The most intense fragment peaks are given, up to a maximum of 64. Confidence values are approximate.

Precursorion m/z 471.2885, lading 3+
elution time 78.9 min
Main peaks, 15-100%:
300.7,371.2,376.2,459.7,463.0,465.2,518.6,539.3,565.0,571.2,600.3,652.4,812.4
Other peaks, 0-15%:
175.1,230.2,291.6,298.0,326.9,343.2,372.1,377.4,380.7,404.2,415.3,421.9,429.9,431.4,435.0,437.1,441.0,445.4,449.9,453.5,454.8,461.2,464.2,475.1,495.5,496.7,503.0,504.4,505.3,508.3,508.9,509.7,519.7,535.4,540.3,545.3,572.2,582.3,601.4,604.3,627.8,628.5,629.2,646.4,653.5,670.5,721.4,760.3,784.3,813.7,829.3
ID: (+229.16)-LPVLC(+57.02)HSK(+229.16)
Confidence in the match: very high
Formula: C58[13C]8H112N14[15N]2O15S
Explained intensity: 50%
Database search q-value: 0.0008
Observed mass: 1410.844 Da
Residues the ladder does not order: P2-V3
Ions assigned: 376.2 y1; 600.3 y3; 300.7 y3^2+; 760.3 y4; 380.7 y4^2+; 437.1 y5^2+; 535.4 y7^2+; 343.2 b1; 539.3 b3; 652.4 b4; 812.4 b5; 475.1 b6^2+; 518.6 b7^2+; 582.3 y3-18; 465.2 parent-18^3+; 377.4 y1 isotope; 540.3 b3 isotope; 601.4 y3 isotope; 653.5 b4 isotope

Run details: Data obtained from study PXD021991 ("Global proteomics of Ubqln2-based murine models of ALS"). Organisms in this study: Homo sapiens and Mus musculus. Sample conditions: material: hippocampus; tmt channels: Ubqln2 knockout and wild type littermates mixed; method: TMT10-plex SPS-MS3, Orbitrap Fusion; fraction: 10. Proteins were subjected to digestion with trypsin. Peptides were fragmented with CID. Low-resolution MS/MS; allow 0.5 m/z on fragment masses.